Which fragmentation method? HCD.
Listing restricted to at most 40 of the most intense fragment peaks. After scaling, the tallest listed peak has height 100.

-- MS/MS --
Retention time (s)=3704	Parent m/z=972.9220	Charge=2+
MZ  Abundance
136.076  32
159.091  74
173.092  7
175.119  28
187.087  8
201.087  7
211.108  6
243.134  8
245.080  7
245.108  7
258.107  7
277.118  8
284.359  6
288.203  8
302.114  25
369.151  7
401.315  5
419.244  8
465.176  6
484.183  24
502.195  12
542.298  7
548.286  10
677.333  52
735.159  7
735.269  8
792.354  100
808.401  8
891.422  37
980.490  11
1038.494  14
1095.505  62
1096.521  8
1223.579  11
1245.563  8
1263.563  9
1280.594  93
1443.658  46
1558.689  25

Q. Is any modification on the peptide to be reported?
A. Yes; deamidation on N11.

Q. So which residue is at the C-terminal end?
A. Arginine [R].

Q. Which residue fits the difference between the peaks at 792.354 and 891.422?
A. The match is valine (V): gap 99.068, residue mass 99.068.

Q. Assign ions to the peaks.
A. 136.076 [Imm-Y]; 159.091 [Imm-W]; 173.092 [a2]; 175.119 [y1]; 201.087 [b2]; 288.203 [y2]; 302.114 [int(WD)]; 369.151 [b3-H2O]; 419.244 [y3]; 465.176 [int(WDY)]; 484.183 [b4-H2O]; 502.195 [b4]; 548.286 [y4]; 677.333 [y5]; 792.354 [y6]; 891.422 [y7]; 1038.494 [y8]; 1095.505 [y9]; 1223.579 [y10]; 1263.563 [y11-NH3]; 1280.594 [y11]; 1443.658 [y12]; 1558.689 [y13]

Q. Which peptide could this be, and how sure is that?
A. EAWDYGQGFVN(deam)EEMIR
Confidence: very high